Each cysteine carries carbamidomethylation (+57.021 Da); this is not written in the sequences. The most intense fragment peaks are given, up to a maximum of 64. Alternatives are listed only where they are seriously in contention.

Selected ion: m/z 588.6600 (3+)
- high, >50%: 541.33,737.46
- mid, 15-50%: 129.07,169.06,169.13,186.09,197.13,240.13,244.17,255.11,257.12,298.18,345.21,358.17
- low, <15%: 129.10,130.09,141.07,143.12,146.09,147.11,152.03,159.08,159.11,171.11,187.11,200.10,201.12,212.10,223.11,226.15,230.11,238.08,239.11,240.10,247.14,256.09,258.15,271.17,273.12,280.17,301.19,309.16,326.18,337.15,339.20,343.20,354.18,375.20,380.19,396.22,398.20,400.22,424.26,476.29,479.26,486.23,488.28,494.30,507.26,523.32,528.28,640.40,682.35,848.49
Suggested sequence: GQSVAVTGAQQPVPVTPK [90%]
Modifications: none
Error: +0.2 ppm
Matched intensity: 82%
Backbone bonds with an ion: 8 of 17
From protein: Transcription factor E2F8 (E2F8, A0AVK6)
Position in protein: 797-814
Organism: Homo sapiens
Neutral mass: 1762.958 Da
Residues the ladder does not order: G1-Q2, V4-Q11, P14-V15
Assigned peaks: 541.33 -> y5 | 737.46 -> y7 | 244.17 -> y2 | 186.09 -> b2 | 255.11 -> b3-H2O | 169.13 -> internal-PV-CO | 169.06 -> b2-NH3 | 345.21 -> y3 | 298.18 -> internal-PVT | 129.07 -> internal-GA | 358.17 -> internal-TGAQ | 257.12 -> internal-QQ | 197.13 -> internal-PV | 240.13 -> internal-SVA-H2O | 129.10 -> y1-H2O | 848.49 -> y8-NH3 | 258.15 -> internal-SVA | 230.11 -> internal-TGA | 523.32 -> y5-H2O | 494.30 -> internal-PVPVT | 226.15 -> y2-H2O | 159.08 -> internal-TG | 200.10 -> internal-AQ | 187.11 -> internal-SV | 354.18 -> b4-H2O | 273.12 -> b3 | 147.11 -> y1 | 280.17 -> internal-PVT-H2O | 159.11 -> internal-SV-CO | 171.11 -> internal-VA | 682.35 -> b8-H2O | 271.17 -> y5++ | 201.12 -> internal-VT | 141.07 -> internal-TG-H2O | 143.12 -> internal-VA-CO | 256.09 -> b3-NH3 | 424.26 -> y8-H2O++ | 640.40 -> y6 | 130.09 -> y1-NH3 | 488.28 -> y9-H2O++ | 212.10 -> internal-TGA-H2O

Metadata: Taxonomy: Homo sapiens. Dissociation method: HCD.